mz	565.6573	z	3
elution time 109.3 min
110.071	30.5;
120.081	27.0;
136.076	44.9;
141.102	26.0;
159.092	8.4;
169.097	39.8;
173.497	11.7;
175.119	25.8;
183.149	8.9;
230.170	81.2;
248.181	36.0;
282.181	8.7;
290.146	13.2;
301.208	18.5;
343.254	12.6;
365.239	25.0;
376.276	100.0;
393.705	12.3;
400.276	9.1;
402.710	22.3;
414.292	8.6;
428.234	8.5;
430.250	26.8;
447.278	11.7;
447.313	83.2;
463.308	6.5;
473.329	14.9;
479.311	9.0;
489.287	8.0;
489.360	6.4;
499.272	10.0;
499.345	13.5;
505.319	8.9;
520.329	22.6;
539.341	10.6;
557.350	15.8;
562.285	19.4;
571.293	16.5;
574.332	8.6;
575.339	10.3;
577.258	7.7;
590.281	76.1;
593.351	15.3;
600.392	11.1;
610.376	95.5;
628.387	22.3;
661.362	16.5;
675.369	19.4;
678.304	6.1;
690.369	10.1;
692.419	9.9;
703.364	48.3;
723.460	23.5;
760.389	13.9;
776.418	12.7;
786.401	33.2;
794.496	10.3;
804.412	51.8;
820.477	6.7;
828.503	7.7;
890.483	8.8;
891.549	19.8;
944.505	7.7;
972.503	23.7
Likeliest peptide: [TMT6plex]-AEC[Carbamidomethyl]LTPAIYAK[TMT6plex]
Probability: 99%
Modifications: a TMT 6/10/11-plex tag on the N-terminus, carbamidomethylation on C3 and a TMT 6/10/11-plex tag on K11
Formula: C71[13C]8H129N15[15N]2O21S
Theoretical neutral mass: 1693.9479 Da
Share of listed intensity explained: 62%
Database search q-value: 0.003
Termini: one end was not made by the enzyme
Stretches of unproven order: none
Marked peaks: 136.076 imm(Y) | 141.102 int(PA-CO) | 169.097 int(PA) | 230.170 intact tag | 282.181 int(PAI) | 301.208 b1 | 376.276 y1 | 430.250 b2 | 447.313 y2 | 562.285 a3 | 590.281 b3 | 593.351 y3-NH3 | 610.376 y3 | 675.369 a4 | 703.364 b4 | 723.460 y4 | 776.418 a5 | 786.401 b5-H2O | 794.496 y5 | 804.412 b5 | 891.549 y6 | 944.505 a7 | 972.503 b7

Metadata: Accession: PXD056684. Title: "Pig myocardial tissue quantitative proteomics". The sample comes from Sus scrofa domesticus. Digestion enzyme: trypsin. How were the spectra acquired? On Orbitrap Fusion, using HCD.